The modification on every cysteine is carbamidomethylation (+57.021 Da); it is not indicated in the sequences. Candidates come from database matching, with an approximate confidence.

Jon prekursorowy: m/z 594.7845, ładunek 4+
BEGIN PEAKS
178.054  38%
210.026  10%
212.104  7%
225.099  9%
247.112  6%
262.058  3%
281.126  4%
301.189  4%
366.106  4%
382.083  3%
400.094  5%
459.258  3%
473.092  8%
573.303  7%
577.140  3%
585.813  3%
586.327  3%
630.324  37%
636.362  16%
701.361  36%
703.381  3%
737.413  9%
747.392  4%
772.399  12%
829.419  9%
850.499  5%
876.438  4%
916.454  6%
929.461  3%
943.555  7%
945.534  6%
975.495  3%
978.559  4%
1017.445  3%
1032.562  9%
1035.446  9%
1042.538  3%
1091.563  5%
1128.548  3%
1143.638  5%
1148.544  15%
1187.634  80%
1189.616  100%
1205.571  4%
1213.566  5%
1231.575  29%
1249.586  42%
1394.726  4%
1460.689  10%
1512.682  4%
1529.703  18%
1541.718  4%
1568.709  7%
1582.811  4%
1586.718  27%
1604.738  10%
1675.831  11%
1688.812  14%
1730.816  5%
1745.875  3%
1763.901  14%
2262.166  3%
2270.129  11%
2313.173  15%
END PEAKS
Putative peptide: SHTSEGAHLDITPNSGAAGNSAGPK
Estimated confidence: 99%
Could also be: none
Chemical formula: C97H154N32O38
Theoretical neutral mass: 2375.1102 Da
Share of listed intensity explained: 37%
Bond coverage: 12 of 24
Protein: Protein NDRG1 (NDRG1, Q92597)
Residues: 364-388
Measured neutral mass: 2375.109 Da
Assignments: 301.19 y3; 459.26 y5; 573.30 y6; 630.32 y7; 701.36 y8; 772.40 y9; 829.42 y10; 916.45 y11; 225.10 b2; 1035.45 b10; 1148.54 b11; 1249.59 b12; 1460.69 b14; 1604.74 b16; 1017.45 b10-H2O; 1231.58 b12-H2O; 1529.70 b15-H2O; 1586.72 b16-H2O

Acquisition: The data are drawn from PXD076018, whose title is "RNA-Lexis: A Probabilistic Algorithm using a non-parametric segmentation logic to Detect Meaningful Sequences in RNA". Source organism: Homo sapiens. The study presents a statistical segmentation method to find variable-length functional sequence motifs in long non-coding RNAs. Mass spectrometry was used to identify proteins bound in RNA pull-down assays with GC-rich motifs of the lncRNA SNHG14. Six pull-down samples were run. Digestion of the proteins employed trypsin. The instrument in this experiment was Orbitrap Exploris 480. Note that fragments of known charge are reported as if singly charged.